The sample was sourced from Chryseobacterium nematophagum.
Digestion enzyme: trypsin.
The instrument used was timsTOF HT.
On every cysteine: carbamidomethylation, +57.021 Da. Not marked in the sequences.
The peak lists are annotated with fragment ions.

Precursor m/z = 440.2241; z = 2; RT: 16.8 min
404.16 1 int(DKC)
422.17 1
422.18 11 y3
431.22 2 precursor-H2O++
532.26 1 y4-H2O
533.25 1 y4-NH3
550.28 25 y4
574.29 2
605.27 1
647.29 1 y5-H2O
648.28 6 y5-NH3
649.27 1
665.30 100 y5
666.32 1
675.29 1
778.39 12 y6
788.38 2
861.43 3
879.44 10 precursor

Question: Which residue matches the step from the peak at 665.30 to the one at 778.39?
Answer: The distance between the peaks is 113.09, which fits the residue mass of leucine or isoleucine (L/I), 113.08.

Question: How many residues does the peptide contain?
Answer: Length: 7 residues.

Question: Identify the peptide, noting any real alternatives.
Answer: TIDKCSR, 99%

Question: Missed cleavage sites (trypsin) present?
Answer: Yes: after K4 (1 in all).

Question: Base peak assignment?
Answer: m/z 665.30 is due to y5, that is, the last 5 residues (DKCSR), charge 1+.

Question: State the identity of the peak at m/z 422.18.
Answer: What appears at m/z 422.18 is y3, namely the last 3 residues (CSR), charge 1+.

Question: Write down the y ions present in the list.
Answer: y3, y4, y5 and y6.